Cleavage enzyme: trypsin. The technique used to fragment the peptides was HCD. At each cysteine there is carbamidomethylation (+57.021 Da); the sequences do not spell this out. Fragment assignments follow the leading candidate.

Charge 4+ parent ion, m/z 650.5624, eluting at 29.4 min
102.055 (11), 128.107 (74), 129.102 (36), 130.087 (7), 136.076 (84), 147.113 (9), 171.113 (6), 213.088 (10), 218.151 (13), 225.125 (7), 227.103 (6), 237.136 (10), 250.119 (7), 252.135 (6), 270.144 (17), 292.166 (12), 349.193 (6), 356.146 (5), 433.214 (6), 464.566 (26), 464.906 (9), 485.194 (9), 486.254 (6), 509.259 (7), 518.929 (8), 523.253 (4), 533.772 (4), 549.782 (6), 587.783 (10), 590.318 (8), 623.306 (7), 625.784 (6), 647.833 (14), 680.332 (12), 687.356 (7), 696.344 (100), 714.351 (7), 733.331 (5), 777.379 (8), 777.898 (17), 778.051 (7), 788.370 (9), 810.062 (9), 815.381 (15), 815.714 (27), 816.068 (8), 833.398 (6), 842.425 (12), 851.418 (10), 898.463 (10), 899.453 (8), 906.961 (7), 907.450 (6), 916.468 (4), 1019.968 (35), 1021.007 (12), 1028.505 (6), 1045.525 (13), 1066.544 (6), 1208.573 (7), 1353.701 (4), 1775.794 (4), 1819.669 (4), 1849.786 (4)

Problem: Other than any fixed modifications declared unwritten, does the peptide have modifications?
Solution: Reportable modification: yes; acetylation on the N-terminus.

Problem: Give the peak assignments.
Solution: y1 147.113, y2 218.151, y3 349.193, y4 486.254, y6 714.351, y9 1066.544, y9²⁺ 533.772, y10²⁺ 590.318, y11²⁺ 647.833, y12²⁺ 696.344, y12³⁺ 464.566, y13²⁺ 777.898, y13³⁺ 518.929, y17²⁺ 1019.968, y17³⁺ 680.332, y19³⁺ 777.379, y20³⁺ 815.381, b2 270.144, b3 433.214, b8²⁺ 523.253, b9 1208.573, y1-H2O 129.102, y1-NH3 130.087, y12-H2O²⁺ 687.356, y14-H2O²⁺ 833.398, b2-H2O 252.135, a1 128.107, int PD 213.088, int PE 227.103, int YK 292.166, int PEE 356.146, int PEEE 485.194, imm(E) 102.055, imm(Y) 136.076, y20³⁺+i 815.714

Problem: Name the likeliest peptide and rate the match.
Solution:
1. (+42.01)-LNYKPEEEYPDLSKHNNHMAK (prob. 0.99)

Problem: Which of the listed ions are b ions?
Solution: b2, b3, b8 and b9.

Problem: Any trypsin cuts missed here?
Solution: Missed cleavages: 1; C-terminal to K14.

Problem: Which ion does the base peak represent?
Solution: The peak at m/z 696.344 is assigned to y12²⁺, which represents the last 12 residues (PDLSKHNNHMAK), charge 2+.